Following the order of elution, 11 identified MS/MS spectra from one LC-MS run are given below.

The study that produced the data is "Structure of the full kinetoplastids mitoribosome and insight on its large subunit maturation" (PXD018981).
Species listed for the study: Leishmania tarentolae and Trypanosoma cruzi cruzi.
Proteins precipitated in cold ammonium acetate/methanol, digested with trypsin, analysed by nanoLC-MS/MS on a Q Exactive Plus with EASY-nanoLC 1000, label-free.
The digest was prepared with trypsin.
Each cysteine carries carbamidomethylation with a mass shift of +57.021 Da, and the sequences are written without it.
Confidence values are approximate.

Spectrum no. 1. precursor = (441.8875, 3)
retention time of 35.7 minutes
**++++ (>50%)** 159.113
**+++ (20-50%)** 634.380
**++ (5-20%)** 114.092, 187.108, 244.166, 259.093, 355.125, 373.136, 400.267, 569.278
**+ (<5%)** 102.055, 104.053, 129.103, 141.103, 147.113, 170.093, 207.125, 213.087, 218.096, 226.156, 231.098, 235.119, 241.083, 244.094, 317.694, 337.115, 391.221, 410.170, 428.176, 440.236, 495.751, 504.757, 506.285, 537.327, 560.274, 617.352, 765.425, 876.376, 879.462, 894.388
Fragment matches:
  147.113 y1+ +K
  244.166 y2+ +P
  400.267 y3+ +R
  537.327 y4+ +H
  634.380 y5+ +P
  317.694 y5++
  765.425 y6+ +M
  879.462 y7+ +N
  440.236 y7++
  504.757 y8++ +E
  569.278 y9++ +E
  187.108 b2+ +SV
  129.103 y1-H2O+
  226.156 y2-H2O+
  617.352 y5-NH3+
  495.751 y8-H2O++
  560.274 y9-H2O++
  159.113 a2+
  207.125 int PH-CO
  231.098 int EE-CO
  235.119 int PH
  241.083 int EE-H2O
  244.094 int EN
  259.093 int EE
  355.125 int EEN-H2O
  373.136 int EEN
  391.221 int PHR
  102.055 imm(E)
  104.053 imm(M)
Match: SVEENMPHRPK
Posterior probability: 99%
Runners-up: -
Molecular formula: C55H90N18O18S
Residues the ladder does not order: S1-V2

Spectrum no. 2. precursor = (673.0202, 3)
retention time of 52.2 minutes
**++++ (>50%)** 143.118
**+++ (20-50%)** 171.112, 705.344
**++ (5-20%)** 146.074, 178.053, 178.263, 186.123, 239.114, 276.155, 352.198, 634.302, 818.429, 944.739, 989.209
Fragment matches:
  276.155 y2+ +EK
  634.302 y5+ +TQE
  705.344 y6+ +A
  818.429 y7+ +I
  171.112 b2+ +AV
  143.118 a2+
  186.123 int GK
Match: AVEGKLENKTEIATQEEK
Posterior probability: 90%
Runners-up: -
Molecular formula: C85H145N23O33
Residues the ladder does not order: A1-V2, E3-E11, T14-E16, E17-K18

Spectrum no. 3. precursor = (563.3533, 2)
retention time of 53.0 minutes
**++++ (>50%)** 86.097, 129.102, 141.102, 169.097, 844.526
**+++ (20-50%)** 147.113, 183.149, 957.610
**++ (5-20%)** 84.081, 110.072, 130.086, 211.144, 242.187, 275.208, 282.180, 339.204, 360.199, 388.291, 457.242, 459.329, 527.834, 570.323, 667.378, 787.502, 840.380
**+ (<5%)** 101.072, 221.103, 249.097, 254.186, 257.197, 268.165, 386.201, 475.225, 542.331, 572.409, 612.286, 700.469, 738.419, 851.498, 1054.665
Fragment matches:
  147.113 y1+ +K
  275.208 y2+ +K
  388.291 y3+ +L
  459.329 y4+ +A
  572.409 y5+ +I
  700.469 y6+ +Q
  787.502 y7+ +S
  844.526 y8+ +G
  957.610 y9+ +I
  1054.665 y10+ +P
  527.834 y10++
  169.097 b2+ +AP
  282.180 b3+ +I
  339.204 b4+ +G
  667.378 b7+ +SQI
  738.419 b8+ +A
  851.498 b9+ +L
  129.102 y1-H2O+
  130.086 y1-NH3+
  257.197 y2-H2O+
  141.102 a2+
  254.186 a3+
  183.149 int PI-CO
  211.144 int PI
  242.187 int LK
  268.165 int PIG
  386.201 int IGSQ
  84.081 imm(K-NH3)
  86.097 imm(L/I)
  101.072 imm(Q)
Match: APIGSQIALKK
Posterior probability: 99%
Runners-up: -
Molecular formula: C51H92N14O14
Residues the ladder does not order: none

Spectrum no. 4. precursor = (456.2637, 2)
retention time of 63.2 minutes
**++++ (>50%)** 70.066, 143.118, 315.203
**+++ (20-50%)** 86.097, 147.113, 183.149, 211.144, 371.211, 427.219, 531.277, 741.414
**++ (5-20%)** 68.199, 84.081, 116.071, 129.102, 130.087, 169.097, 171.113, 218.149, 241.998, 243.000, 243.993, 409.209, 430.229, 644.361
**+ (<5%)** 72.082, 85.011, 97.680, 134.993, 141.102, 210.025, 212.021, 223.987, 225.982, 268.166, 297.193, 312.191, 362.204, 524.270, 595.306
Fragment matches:
  147.113 y1+ +K
  218.149 y2+ +A
  315.203 y3+ +P
  430.229 y4+ +D
  531.277 y5+ +T
  644.361 y6+ +L
  741.414 y7+ +P
  371.211 y7++
  171.113 b2+ +GL
  268.166 b3+ +P
  129.102 y1-H2O+
  130.087 y1-NH3+
  297.193 y3-H2O+
  362.204 y7-H2O++
  143.118 a2+
  141.102 int PA-CO
  169.097 int PA
  183.149 int LP-CO
  211.144 int LP
  312.191 int PLT
  427.219 int PLTD
  524.270 int PLTDP
  595.306 int PLTDPA
  70.066 imm(P)
  84.081 imm(K-NH3)
  86.097 imm(L/I)
Match: GLPLTDPAK
Posterior probability: 99%
Runners-up: -
Molecular formula: C41H70N10O13
Residues the ladder does not order: G1-L2

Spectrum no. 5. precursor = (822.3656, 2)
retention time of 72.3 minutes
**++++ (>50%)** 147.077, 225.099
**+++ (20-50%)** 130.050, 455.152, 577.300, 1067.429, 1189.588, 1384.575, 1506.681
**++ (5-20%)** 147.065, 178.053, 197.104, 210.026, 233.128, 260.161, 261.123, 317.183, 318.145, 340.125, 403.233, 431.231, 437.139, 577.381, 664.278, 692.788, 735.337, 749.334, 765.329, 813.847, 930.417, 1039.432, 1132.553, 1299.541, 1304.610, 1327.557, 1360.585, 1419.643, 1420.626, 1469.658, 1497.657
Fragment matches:
  147.077 y1+ +Q
  260.161 y2+ +L
  317.183 y3+ +G
  577.300 y5+ +PY
  1132.553 y10+
  1189.588 y11+ +G
  1304.610 y12+ +D
  1419.643 y13+ +D
  1506.681 y14+ +S
  225.099 b2+ +HS
  340.125 b3+ +D
  455.152 b4+ +D
  765.329 b7+ +GPR
  1067.429 b10+ +GNM
  1327.557 b12+ +PY
  664.278 b12++
  1384.575 b13+ +G
  692.788 b13++
  1497.657 b14+ +L
  749.334 b14++
  130.050 y1-NH3+
  437.139 b4-H2O+
  197.104 a2+
  1469.658 a14+
  813.847 precursor-NH3++
  233.128 int PY-CO
  261.123 int PY
  318.145 int PYG
  431.231 int PYGL
Match: HSDDGPRGNMPYGLQ
Posterior probability: 99%
Runners-up: -
Molecular formula: C68H102N22O24S
Residues the ladder does not order: P6-R7, G8-M10, P11-Y12

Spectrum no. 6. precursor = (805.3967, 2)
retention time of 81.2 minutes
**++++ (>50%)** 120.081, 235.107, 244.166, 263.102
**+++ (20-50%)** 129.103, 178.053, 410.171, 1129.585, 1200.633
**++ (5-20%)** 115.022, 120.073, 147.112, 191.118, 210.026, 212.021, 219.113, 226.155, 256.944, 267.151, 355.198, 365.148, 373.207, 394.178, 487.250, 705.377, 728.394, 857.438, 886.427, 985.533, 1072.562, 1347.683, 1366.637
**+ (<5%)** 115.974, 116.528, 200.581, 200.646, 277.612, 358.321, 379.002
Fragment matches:
  147.112 y1+ +K
  244.166 y2+ +P
  373.207 y3+ +E
  487.250 y4+ +N
  728.394 y6+ +QL
  857.438 y7+ +E
  985.533 y8+ +K
  1072.562 y9+ +S
  1129.585 y10+ +G
  1200.633 y11+ +A
  1347.683 y12+ +F
  263.102 b2+ +DF
  410.171 b3+ +F
  1366.637 b12+
  129.103 y1-H2O+
  226.155 y2-H2O+
  355.198 y3-H2O+
  235.107 a2+
  191.118 int FA-CO
  219.113 int FA
  120.081 imm(F)
Match: DFFAGSKEQLNEPK
Posterior probability: 99%
Runners-up: -
Molecular formula: C72H108N18O24
Residues the ladder does not order: D1-F2, Q9-L10

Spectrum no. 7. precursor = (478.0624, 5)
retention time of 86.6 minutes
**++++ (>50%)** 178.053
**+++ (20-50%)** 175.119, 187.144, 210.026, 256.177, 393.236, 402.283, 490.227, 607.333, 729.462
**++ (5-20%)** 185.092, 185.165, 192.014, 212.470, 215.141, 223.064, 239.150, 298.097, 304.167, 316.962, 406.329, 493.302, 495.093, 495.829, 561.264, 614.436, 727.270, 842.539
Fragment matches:
  175.119 y1+ +R
  402.283 y3+ +KV
  614.436 y5+ +IV
  729.462 y6+ +D
  256.177 b2+ +VR
  393.236 b3+ +H
  607.333 b5+ +VD
  304.167 b5++
  239.150 b2-NH3+
  185.092 int PS
  298.097 int CH
Match: VRHVDPSTNQLCHLDIVKVR
Posterior probability: 90%
Runners-up: -
Molecular formula: C102H172N34O30S
Residues the ladder does not order: V1-R2, V4-D5, P6-L14, I16-V17, K18-V19

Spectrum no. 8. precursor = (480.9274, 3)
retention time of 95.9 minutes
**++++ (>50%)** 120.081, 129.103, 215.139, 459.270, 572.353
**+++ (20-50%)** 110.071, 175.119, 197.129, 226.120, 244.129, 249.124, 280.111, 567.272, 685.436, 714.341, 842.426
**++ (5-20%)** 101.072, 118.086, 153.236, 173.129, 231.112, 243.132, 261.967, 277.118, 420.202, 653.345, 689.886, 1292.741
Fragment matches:
  175.119 y1+ +R
  420.202 y3+ +NM
  567.272 y4+ +F
  714.341 y5+ +F
  842.426 y6+ +K
  243.132 b2+ +EL
  215.139 a2+
  120.081 imm(F)
Match: ELIDKKFFNMR
Posterior probability: 99%
Runners-up: -
Molecular formula: C66H105N17O17S
Residues the ladder does not order: E1-L2, I3-K5, N9-M10

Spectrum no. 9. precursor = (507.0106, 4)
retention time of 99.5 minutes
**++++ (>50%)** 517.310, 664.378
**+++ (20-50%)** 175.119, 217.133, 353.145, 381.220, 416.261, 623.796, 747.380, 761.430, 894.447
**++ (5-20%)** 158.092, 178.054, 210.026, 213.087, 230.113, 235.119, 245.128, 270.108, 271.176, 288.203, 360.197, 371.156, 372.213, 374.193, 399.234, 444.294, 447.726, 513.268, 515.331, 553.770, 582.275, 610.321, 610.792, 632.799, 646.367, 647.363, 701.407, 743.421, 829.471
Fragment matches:
  175.119 y1+ +R
  288.203 y2+ +I
  416.261 y3+ +Q
  517.310 y4+ +T
  664.378 y5+ +F
  761.430 y6+ +P
  381.220 y6++
  513.268 b5+
  610.321 b6+ +P
  747.380 b7+ +H
  374.193 b7++
  894.447 b8+ +F
  447.726 b8++
  553.770 b10++ +PD
  582.275 b11++ +G
  632.799 b12++ +T
  158.092 y1-NH3+
  271.176 y2-NH3+
  399.234 y3-NH3+
  646.367 y5-H2O+
  743.421 y6-H2O+
  372.213 y6-H2O++
  623.796 b12-H2O++
  213.087 int PD
  217.133 int FP-CO
  230.113 int TQ
  235.119 int PH
  245.128 int FP
  270.108 int PDG
  371.156 int PDGT
Match: KGPETPHFPDGTPFTQIR
Posterior probability: 99%
Runners-up: -
Molecular formula: C92H137N25O27
Residues the ladder does not order: K1-T5, P9-D10

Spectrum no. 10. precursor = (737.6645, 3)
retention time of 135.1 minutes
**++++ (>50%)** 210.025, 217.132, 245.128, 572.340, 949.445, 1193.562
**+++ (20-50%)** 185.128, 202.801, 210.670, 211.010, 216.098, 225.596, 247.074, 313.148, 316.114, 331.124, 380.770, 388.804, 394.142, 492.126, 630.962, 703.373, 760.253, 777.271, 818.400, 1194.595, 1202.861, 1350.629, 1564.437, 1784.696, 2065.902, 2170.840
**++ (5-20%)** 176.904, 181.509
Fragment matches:
  572.340 y5+
  703.373 y6+ +M
  818.400 y7+ +D
  949.445 y8+ +M
  1193.562 y10+ +PF
  216.098 b2+ +SQ
  331.124 b3+ +D
  777.271 b7+
  313.148 int PQS
  316.114 int DEA
  394.142 int FMD
Match: SQDMDEALQPFMDMPQSLK
Posterior probability: 90%
Runners-up: -
Molecular formula: C93H147N23O33S3
Residues the ladder does not order: S1-Q2, M4-A7, L8-Q9, P10-F11, P15-K19

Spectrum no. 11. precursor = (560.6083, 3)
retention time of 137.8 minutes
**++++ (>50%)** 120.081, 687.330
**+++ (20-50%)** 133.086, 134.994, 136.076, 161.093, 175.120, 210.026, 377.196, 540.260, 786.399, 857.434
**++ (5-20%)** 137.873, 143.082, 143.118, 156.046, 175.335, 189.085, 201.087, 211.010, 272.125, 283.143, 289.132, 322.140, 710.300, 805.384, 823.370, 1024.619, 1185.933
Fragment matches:
  175.120 y1+ +R
  377.196 y3+ +AM
  540.260 y4+ +Y
  687.330 y5+ +F
  786.399 y6+ +V
  857.434 y7+ +A
  189.085 b2+ +TS
  710.300 b7+
  823.370 b8+ +L
  289.132 y2-NH3+
  805.384 b8-H2O+
  161.093 a2+
  201.087 int AE
  272.125 int AEA
  322.140 int SYA
  120.081 imm(F)
  136.076 imm(Y)
Match: TSSYAEALAVFYAMR
Posterior probability: 99%
Runners-up: -
Molecular formula: C76H114N18O23S
Residues the ladder does not order: T1-S2, S3-A7, A13-M14